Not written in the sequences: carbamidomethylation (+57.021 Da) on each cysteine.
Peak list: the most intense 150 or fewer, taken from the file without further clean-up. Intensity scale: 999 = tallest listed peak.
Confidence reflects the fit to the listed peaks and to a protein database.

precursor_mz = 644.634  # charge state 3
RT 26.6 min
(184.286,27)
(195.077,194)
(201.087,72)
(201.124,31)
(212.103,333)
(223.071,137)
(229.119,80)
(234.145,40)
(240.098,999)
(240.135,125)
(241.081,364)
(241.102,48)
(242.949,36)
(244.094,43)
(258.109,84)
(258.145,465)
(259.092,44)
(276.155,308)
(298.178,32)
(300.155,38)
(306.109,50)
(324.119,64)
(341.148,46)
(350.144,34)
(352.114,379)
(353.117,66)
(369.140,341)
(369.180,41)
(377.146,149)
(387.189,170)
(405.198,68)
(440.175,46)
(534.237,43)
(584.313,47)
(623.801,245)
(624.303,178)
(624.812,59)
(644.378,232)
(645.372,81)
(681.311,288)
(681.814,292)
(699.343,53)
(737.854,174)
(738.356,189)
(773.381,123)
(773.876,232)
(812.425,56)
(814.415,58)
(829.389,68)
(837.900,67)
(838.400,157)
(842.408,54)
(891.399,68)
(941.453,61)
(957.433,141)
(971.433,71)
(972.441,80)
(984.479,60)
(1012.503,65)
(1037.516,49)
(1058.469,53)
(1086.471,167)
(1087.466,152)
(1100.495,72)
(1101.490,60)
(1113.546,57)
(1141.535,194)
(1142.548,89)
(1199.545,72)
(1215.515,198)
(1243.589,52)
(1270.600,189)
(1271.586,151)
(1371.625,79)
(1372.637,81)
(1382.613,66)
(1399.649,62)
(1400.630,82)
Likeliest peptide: EQEALDQARVEEEEEK, high, 99%
Bond coverage: 9 of 15
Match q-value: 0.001
Taxon: Leishmania mexicana
Measured neutral mass: 1930.880 Da
Ion assignments:
276.155,y(2) +EK
405.198,y(3) +E
534.237,y(4) +E
891.399,y(7) +VEE
623.801,y(10)^2+ +QAR
681.311,y(11)^2+ +D
737.854,y(12)^2+ +L
773.381,y(13)^2+ +A
837.900,y(14)^2+ +E
258.109,b(2) +EQ
258.145,y(2)-H2O
387.189,y(3)-H2O
829.389,y(14)-NH3^2+
240.098,b(2)-H2O
241.081,b(2)-NH3
369.140,b(3)-H2O
440.175,b(4)-H2O
201.087,internal EA
201.124,internal LD-CO
229.119,internal LD
244.094,internal DQ
259.092,internal EE
300.155,internal ALD
241.102,b(2)-H2O isotope
624.303,y(10)^2+ isotope
681.814,y(11)^2+ isotope
738.356,y(12)^2+ isotope

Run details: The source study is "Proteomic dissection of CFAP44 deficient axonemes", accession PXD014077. Biological source: Leishmania mexicana MHOM/GT/2001/U1103. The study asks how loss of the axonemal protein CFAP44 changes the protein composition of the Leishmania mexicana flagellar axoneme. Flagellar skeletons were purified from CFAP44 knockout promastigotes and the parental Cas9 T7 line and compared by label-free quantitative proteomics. Recorded for this sample: strain: MHOM/GT/2001/U1103 Cas9 T7; material: flagellar skeletons (axonemes) of promastigotes; genotype: parental (Cas9 T7); extract: detergent- and salt-insoluble flagellar skeleton fraction. The digest was prepared with trypsin. Spectra from Q Exactive, fragmentation method HCD.